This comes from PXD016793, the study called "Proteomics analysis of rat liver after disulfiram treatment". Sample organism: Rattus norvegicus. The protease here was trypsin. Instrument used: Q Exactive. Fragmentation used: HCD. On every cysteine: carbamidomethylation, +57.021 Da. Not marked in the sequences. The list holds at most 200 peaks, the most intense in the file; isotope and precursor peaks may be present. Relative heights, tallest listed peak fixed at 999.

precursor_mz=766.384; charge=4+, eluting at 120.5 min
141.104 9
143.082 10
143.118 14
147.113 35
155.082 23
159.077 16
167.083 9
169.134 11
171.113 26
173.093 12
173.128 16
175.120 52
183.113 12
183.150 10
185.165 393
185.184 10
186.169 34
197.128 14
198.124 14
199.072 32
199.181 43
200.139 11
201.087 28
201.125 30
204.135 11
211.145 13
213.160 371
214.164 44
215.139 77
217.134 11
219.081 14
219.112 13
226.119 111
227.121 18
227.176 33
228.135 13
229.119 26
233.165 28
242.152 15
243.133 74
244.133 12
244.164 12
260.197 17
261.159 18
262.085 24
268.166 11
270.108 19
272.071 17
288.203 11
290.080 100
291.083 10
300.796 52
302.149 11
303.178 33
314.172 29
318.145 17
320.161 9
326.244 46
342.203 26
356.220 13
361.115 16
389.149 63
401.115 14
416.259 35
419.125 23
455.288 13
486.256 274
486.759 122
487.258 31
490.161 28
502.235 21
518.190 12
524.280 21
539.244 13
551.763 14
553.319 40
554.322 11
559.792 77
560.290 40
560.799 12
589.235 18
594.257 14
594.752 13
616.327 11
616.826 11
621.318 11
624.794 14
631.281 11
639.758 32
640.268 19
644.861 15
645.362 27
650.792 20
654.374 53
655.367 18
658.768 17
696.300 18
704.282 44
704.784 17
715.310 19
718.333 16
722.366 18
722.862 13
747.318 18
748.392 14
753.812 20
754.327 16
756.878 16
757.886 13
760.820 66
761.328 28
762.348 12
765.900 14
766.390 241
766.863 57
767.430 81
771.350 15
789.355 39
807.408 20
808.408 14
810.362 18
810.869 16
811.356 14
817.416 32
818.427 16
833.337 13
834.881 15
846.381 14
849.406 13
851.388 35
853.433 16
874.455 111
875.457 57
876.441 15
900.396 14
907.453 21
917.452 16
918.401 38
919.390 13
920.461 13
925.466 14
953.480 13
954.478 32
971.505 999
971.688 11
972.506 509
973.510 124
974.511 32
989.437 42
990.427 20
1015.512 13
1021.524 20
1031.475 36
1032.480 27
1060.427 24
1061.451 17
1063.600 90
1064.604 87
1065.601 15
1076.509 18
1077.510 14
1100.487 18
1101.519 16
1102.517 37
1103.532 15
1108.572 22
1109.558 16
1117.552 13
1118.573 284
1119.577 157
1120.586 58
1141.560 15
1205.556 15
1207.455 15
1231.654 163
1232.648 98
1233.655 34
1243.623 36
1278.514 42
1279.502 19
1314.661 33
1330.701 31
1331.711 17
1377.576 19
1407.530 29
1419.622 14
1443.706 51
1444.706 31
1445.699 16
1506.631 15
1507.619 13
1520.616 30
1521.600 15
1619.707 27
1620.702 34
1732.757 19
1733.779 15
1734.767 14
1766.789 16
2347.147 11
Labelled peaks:
* 175.120 = y1 +R
* 303.178 = y2 +Q
* 416.259 = y3 +L
* 553.319 = y4 +H
* 654.374 = y5 +T
* 817.416 = y6 +Y
* 874.455 = y7 +G
* 971.505 = y8 +P
* 486.256 = y8^2
* 1118.573 = y9 +F
* 559.792 = y9^2
* 1231.654 = y10 +L
* 616.327 = y10^2
* 1330.701 = y11 +V
* 213.160 = b2 +VL
* 326.244 = b3 +I
* 455.288 = b4 +E
* 1243.623 = b11
* 1314.661 = b12 +A
* 1443.706 = b13 +E
* 722.366 = b13^2
* 1732.757 = b15 +CE
* 953.480 = y8-H2O
* 954.478 = y8-NH3
* 185.165 = a2
* 155.082 = internal PG
* 173.093 = internal EA-CO
* 199.181 = internal LI-CO
* 201.087 = internal EA
* 201.125 = internal EV-CO
* 215.139 = internal IE-CO
* 219.081 = internal AM[Oxidation]
* 227.176 = internal LI
* 229.119 = internal EV
* 233.165 = internal LF-CO
* 242.152 = internal LQ
* 243.133 = internal IE
* 261.159 = internal LF
* 262.085 = internal EC-CO
* 272.071 = internal EC-H2O
* 290.080 = internal EC
* 302.149 = internal FPG
* 314.172 = internal IEA
* 318.145 = internal PGY
* 342.203 = internal EVL
* 356.220 = internal LIE
* 361.115 = internal AEC
* 389.149 = internal CEV
* 401.115 = internal ECE-H2O
* 419.125 = internal ECE
* 490.161 = internal EAEC
* 502.235 = internal CEVL
* 518.190 = internal ECEV
* 186.169 = a2 iso1
* 214.164 = b2 iso1
* 291.083 = internal EC iso1
* 486.759 = y8^2 iso1
* 487.258 = y8^2 iso2
* 554.322 = y4 iso1
* 560.290 = y9^2 iso1
* 616.826 = y10^2 iso1
* 722.862 = b13^2 iso1
* 875.457 = y7 iso1
* 972.506 = y8 iso1
* 973.510 = y8 iso2
* 974.511 = y8 iso3
* 1119.577 = y9 iso1
* 1120.586 = y9 iso2
* 1232.648 = y10 iso1
* 1233.655 = y10 iso2
* 1331.711 = y11 iso1
* 1444.706 = b13 iso1
* 1445.699 = b13 iso2
Possible peptides: {"VLIEAM[Oxidation]VDRAEAECEVLFPGYTHLQR": "near certain"}
Modified residues: oxidation on M6
Elemental formula: C134H212N36O42S2
Monoisotopic mass: 3061.5001 Da
From protein: Argininosuccinate lyase (Asl, P20673)
Species: Rattus norvegicus
Precursor neutral mass: 3061.507 Da